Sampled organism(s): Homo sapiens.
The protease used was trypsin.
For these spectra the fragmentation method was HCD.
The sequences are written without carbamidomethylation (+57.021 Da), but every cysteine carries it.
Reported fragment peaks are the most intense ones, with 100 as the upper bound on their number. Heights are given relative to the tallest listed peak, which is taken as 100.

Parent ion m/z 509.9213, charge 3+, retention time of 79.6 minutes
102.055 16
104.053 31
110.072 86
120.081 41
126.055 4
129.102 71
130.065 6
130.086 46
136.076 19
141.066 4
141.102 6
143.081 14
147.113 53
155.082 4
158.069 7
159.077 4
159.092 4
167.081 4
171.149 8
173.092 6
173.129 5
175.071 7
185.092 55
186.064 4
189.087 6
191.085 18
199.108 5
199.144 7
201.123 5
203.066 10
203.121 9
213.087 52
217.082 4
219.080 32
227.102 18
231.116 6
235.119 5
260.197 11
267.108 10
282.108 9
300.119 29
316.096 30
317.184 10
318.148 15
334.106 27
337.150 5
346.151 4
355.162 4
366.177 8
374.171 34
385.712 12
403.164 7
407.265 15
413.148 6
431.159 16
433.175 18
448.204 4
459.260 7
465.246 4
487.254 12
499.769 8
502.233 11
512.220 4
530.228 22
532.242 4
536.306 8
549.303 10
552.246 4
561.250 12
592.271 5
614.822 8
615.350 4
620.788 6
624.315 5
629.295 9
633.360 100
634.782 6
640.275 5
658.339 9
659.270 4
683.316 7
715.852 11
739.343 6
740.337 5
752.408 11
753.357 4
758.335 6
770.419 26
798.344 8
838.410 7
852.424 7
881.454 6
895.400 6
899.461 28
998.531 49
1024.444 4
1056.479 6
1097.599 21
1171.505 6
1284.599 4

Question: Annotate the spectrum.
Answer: [(102.055, "Imm-E"), (104.053, "Imm-M"), (110.072, "Imm-H"), (120.081, "Imm-F"), (129.102, "y1-H2O"), (130.086, "y1-NH3"), (147.113, "y1"), (171.149, "int VV-CO"), (175.071, "int N(deam)S-CO"), (185.092, "a2"), (191.085, "int SM-CO"), (199.108, "int PE-CO"), (199.144, "int VV"), (203.066, "int N(deam)S"), (203.121, "int MV-CO"), (213.087, "b2"), (219.080, "int SM"), (227.102, "int PE"), (231.116, "int MV"), (235.119, "int HP"), (260.197, "y2"), (267.108, "int EH"), (282.108, "b3-H2O"), (300.119, "b3"), (316.096, "int N(deam)SM-H2O"), (317.184, "y5^2+"), (318.148, "int SMV"), (334.106, "int N(deam)SM"), (366.177, "int VEH"), (374.171, "int PEF"), (385.712, "y6^2+"), (403.164, "a4"), (407.265, "y3"), (413.148, "b4-H2O"), (431.159, "b4"), (433.175, "int N(deam)SMV"), (448.204, "b8^2+"), (465.246, "int VVEH"), (487.254, "int PEFL"), (499.769, "y8^2+"), (502.233, "a5"), (512.220, "b5-H2O"), (530.228, "b5"), (536.306, "y4"), (549.303, "y9^2+"), (552.246, "b10-H2O^2+"), (561.250, "b10^2+"), (614.822, "y10^2+"), (615.350, "y5-H2O"), (629.295, "b6"), (633.360, "y5"), (634.782, "b11^2+"), (658.339, "y11^2+"), (715.852, "y12^2+"), (752.408, "y6-H2O"), (758.335, "b7"), (770.419, "y6"), (881.454, "y7-H2O"), (895.400, "b8"), (899.461, "y7"), (998.531, "y8"), (1097.599, "y9")]

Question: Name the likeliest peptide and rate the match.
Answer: PN(deam)SMVVEHPEFLK [almost certain]

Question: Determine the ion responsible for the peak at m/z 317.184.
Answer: At m/z 317.184 the ion is y5^2+, which denotes the last 5 residues (PEFLK), charge 2+.